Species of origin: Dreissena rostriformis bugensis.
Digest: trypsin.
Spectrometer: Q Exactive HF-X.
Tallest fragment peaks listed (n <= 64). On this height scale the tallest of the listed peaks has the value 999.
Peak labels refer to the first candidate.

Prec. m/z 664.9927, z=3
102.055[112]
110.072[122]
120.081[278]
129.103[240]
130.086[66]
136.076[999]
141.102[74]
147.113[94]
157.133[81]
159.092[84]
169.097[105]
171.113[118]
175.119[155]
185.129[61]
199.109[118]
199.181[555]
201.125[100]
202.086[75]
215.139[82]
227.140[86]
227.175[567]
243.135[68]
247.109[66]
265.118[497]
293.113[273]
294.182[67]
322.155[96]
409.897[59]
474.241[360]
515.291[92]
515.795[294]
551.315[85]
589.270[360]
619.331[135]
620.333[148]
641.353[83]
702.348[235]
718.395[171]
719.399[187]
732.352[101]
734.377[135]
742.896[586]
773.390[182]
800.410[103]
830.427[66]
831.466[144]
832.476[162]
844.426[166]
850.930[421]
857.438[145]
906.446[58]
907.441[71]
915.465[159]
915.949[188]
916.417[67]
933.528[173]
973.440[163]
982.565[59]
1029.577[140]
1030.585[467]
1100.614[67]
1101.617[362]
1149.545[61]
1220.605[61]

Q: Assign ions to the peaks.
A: 175.119 [y1], 474.241 [y4], 589.270 [y5], 702.348 [y6], 773.390 [y7], 844.426 [y8], 742.896 [y13^2], 800.410 [y14^2], 850.930 [y15^2], 915.465 [y16^2], 293.113 [b2], 1149.545 [b9], 734.377 [y13-NH3^2], 906.446 [y16-H2O^2], 265.118 [a2], 157.133 [int. AL-CO], 185.129 [int. AL], 215.139 [int. EL-CO], 243.135 [int. EL], 102.055 [E immonium], 136.076 [Y immonium]

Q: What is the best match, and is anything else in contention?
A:
#1 YETDIRELEAALDNANR, 99%

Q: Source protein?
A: Paramyosin (DPMN_112278, A0A9D4QQI0, Dreissena polymorpha), residues 541 to 557.

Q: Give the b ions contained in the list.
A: b2 and b9.

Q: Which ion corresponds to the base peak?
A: That peak, m/z 136.076, is Y immonium: the immonium ion of tyrosine.